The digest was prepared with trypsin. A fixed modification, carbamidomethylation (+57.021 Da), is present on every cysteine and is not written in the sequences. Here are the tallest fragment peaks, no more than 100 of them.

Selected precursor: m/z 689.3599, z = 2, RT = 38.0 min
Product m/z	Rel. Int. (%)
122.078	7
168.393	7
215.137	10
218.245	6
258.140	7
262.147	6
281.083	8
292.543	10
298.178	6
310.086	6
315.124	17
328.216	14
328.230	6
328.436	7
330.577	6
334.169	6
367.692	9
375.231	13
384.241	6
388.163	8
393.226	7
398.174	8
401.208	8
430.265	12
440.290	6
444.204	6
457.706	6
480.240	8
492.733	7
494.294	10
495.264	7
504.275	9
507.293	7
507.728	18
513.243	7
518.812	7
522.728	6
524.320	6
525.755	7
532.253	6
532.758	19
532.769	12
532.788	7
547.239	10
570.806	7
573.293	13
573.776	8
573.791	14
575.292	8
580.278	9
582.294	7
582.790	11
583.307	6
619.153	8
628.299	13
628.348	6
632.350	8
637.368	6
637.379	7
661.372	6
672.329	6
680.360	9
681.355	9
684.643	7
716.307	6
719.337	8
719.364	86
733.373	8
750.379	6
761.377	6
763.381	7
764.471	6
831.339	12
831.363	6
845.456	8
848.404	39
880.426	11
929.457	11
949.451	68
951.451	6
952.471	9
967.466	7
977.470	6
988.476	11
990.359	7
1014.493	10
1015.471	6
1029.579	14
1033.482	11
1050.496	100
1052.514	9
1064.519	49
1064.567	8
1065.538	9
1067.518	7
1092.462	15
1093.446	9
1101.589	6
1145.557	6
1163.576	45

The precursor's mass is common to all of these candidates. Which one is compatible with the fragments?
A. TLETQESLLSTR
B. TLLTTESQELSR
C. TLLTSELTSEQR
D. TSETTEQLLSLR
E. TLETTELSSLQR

The answer is B, TLLTTESQELSR.

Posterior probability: 99%
Labelled peaks: y9 = 1050.496 | y6 = 719.364 | y8 = 949.451 | y10 = 1163.576 | y7 = 848.404 | y10-NH3^2 = 573.791 | b3 = 328.216 | y10-H2O^2 = 573.293 | y3 = 375.231 | y9-NH3 = 1033.482 | b2 = 215.137 | y4 = 504.275 | p-H2O^2 = 680.360 | y10^2 = 582.294 | y9^2 = 525.755 | y2 = 262.147 | y7-NH3 = 831.363 | y10-H2O = 1145.557